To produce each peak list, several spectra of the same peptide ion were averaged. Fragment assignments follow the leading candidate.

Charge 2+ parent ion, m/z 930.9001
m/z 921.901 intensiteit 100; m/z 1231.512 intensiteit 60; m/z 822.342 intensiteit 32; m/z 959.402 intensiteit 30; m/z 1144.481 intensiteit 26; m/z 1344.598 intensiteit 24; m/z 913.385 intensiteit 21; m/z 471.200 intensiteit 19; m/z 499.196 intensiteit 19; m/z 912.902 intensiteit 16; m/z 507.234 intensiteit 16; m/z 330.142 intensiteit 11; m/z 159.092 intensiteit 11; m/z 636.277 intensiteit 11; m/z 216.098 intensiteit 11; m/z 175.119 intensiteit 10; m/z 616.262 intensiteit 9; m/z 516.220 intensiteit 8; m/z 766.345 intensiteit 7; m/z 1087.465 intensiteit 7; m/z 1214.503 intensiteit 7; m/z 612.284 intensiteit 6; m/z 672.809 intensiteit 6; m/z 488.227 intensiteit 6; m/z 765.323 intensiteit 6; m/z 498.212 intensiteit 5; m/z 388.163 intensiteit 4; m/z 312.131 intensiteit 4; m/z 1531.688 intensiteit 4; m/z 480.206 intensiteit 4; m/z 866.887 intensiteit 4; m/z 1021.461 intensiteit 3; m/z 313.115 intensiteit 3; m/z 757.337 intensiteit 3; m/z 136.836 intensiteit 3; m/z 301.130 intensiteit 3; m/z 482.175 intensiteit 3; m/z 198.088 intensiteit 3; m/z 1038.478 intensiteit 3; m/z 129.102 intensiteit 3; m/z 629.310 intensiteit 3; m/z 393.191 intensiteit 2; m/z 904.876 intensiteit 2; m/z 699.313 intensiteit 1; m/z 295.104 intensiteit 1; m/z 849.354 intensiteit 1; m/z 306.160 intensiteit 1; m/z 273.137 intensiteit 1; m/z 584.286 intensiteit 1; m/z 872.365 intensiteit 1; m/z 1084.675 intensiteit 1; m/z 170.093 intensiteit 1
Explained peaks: y1 +R 175.119 | y2 +M 306.160 | y3 +S 393.191 | y5 +GG 507.234 | y6 +E 636.277 | y7 +E 765.323 | y8 +G 822.342 | y9 +H 959.402 | y9^2+ 480.206 | y10 +Q 1087.465 | y11 +G 1144.481 | y12 +S 1231.512 | y12^2+ 616.262 | y13 +L 1344.598 | y13^2+ 672.809 | b2 +QS 216.098 | y9-18^2+ 471.200 | b2-18 198.088 | b3-18 313.115 | b4-18 499.196 | b5-18 612.284 | b6-18 699.313 | b9-18 1021.461 | precursor-18^2+ 921.901 | Imm-W 159.092
Rank 1: QSN[Deamidated]WLSGQHGEEGGSMR (99%)
PTMs: deamidation on N3 | Backbone bonds with an ion: 13 of 16 | Protein match: Uncharacterized protein YjeI (yjeI, P0AF70) | Taxon: Escherichia coli | Order not shown by the fragments: Q1-S2, N3-W4

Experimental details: The analysed material came from Escherichia coli. For these spectra the fragmentation method was HCD.